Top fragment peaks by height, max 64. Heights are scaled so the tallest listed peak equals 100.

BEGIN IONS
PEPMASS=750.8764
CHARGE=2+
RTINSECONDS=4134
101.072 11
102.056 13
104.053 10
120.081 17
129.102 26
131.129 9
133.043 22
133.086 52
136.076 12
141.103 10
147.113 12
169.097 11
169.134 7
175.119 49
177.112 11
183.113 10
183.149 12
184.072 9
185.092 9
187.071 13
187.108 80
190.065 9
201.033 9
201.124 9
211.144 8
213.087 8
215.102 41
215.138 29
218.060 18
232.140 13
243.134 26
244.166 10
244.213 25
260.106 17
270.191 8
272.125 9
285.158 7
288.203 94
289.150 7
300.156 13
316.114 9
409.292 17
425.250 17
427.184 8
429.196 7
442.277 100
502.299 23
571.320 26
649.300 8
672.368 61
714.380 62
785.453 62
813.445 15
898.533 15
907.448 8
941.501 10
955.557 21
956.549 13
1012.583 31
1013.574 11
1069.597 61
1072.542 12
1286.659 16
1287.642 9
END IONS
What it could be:
1) DVGC(+57.02)GGGLLTEPLGR - 0.99
Modified residues: carbamidomethylation on C4 | Calculated mass: 1499.7402 Da | Backbone bonds with an ion: 12 of 14 | Protein match: Ubiquinone biosynthesis O-methyltransferase, mitochondrial (COQ3, Q9NZJ6) | Protein positions: 152-166 | Species: Homo sapiens | Measured neutral mass: 1499.738 Da
Interpreted peaks: {"imm. E": 102.06, "imm. C(cam)": 133.04, "y1": 175.12, "PL-CO internal": 183.15, "a2": 187.11, "GC(+57.02)-CO internal": 190.07, "PL internal": 211.14, "b2": 215.10, "LT internal": 215.14, "GC(+57.02) internal": 218.06, "y2": 232.14, "b3": 272.13, "GGGL internal": 285.16, "y4-NH3": 425.25, "y4": 442.28, "y5": 571.32, "y6": 672.37, "y7": 785.45, "y8": 898.53, "y9": 955.56, "y10": 1012.58, "y11": 1069.60, "y13": 1286.66}

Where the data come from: Species: Homo sapiens. Sample details: material: primary macrophages; treatment: uninfected; time: 6 h; extract: phosphopeptide enrichment (iron affinity); method: Q Exactive positive DDA top10 HCD, 110 min gradient. Fragmentation technique: HCD.